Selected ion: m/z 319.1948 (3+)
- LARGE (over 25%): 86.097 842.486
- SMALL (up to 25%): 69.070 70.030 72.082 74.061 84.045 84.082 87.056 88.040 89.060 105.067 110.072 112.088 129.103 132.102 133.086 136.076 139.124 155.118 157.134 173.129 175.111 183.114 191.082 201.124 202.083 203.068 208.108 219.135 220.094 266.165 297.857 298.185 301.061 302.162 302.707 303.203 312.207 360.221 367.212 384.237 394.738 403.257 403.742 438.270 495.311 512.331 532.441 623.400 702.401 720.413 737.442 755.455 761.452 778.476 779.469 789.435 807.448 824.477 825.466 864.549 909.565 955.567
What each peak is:
132.102,y1+
219.135,y2+
367.212,b3+
495.311,b4+
623.400,b5+
312.207,b5++
737.442,b6+
824.477,b7+
201.124,y2-H2O+
303.203,b5-H2O++
720.413,b6-NH3+
360.221,b6-H2O++
807.448,b7-NH3+
403.742,b7-H2O++
84.045,a1+
183.114,a2+
955.567,precursor+
202.083,internal NS
72.082,V immonium
84.082,K-NH3 immonium
86.097,L/I immonium
87.056,N immonium
112.088,R-NH3 immonium
Peptide: [Gln->pyro-Glu]-QVRKKNSL (very high, 98%)
Molecular formula: C41H74N14O12 | Mass error: +1.6 ppm | Matched intensity: 59% | Bonds covered: 5 of 7 | Protein: Suppressor of SWI4 1 homolog (PPAN, Q9NQ55) | Position in protein: 63-70 | Taxon: Homo sapiens | Precursor neutral mass: 954.563 Da | Order not fixed by the main ion series: Q1-R3

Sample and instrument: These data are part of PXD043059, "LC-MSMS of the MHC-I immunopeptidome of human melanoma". Species of origin: Homo sapiens. Recorded for this sample: extract: MHC class I immunoprecipitated peptides. No protease digestion was performed before the peptides were measured. Instrument = orbitrap.